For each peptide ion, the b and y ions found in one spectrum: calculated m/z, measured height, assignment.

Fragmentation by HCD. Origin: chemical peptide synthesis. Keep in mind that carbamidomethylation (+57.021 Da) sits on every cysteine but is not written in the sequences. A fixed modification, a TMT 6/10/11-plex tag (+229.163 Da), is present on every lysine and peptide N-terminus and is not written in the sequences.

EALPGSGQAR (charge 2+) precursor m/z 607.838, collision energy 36
{175.119, 320} = y1
{246.156, 40} = y2
{359.213, 410} = b1
{430.250, 650} = b2
{431.236, 50} = y4
{518.268, 20} = y5
{543.334, 1000} = b3
{575.290, 60} = y6
{640.387, 20} = b4
{672.342, 940} = y7
{697.408, 120} = b5
{784.440, 120} = b6
{785.426, 220} = y8
{841.462, 110} = b7
{856.464, 410} = y9
{969.520, 140} = b8
{1040.557, 110} = b9

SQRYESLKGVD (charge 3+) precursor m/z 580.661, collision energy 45
{134.045, 182} = y1
{233.113, 136} = y2
{301.185, 864} = b3++
{317.202, 1000} = b1
{382.716, 91} = b4++
{445.261, 1000} = b2
{447.238, 705} = b5++
{490.754, 500} = b6++
{547.296, 295} = b7++
{601.362, 136} = b3
{647.393, 977} = y4
{725.925, 227} = b8++
{754.435, 68} = b9++
{760.477, 250} = y5
{847.509, 523} = y6
{893.468, 295} = b5
{976.551, 159} = y7
{980.500, 205} = b6
{1093.584, 477} = b7
{1139.615, 159} = y8

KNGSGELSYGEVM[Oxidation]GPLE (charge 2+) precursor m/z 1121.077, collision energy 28
{261.145, 90} = y2
{358.197, 670} = y3
{415.219, 800} = y4
{562.254, 630} = y5
{587.428, 190} = b1
{616.356, 70} = b8++
{661.323, 200} = y6
{697.888, 100} = b9++
{701.471, 110} = b2
{726.398, 130} = b10++
{758.492, 60} = b3
{790.920, 810} = b11++
{840.454, 980} = b12++
{845.525, 50} = b4
{847.387, 80} = y8
{913.972, 1000} = b13++
{942.482, 690} = b14++
{991.009, 100} = b15++
{1031.589, 230} = b6
{1047.551, 570} = b16++
{1097.482, 60} = y10
{1144.673, 330} = b7
{1231.705, 240} = b8
{1394.768, 230} = b9
{1451.789, 80} = b10
{1580.832, 260} = b11
{1679.901, 200} = b12
{1826.936, 50} = b13

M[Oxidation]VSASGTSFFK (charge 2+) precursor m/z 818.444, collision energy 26
{376.276, 650} = y1
{377.206, 600} = b1
{476.274, 430} = b2
{523.344, 350} = y2
{563.306, 360} = b3
{634.343, 300} = b4
{670.413, 260} = y3
{721.375, 250} = b5
{757.445, 310} = y4
{879.444, 240} = b7
{915.514, 620} = y6
{1002.546, 710} = y7
{1073.583, 420} = y8
{1113.545, 250} = b9
{1160.615, 1000} = y9
{1259.683, 940} = y10

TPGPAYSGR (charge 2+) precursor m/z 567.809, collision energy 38
{175.119, 140} = y1
{232.140, 30} = y2
{319.172, 40} = y3
{325.666, 30} = y6++
{331.218, 640} = b1
{402.704, 40} = y8++
{482.236, 50} = y4
{485.292, 140} = b3
{553.273, 20} = y5
{582.345, 10} = b4
{650.326, 80} = y6
{653.382, 230} = b5
{707.347, 110} = y7
{804.400, 1000} = y8
{816.445, 70} = b6
{903.477, 40} = b7
{960.499, 60} = b8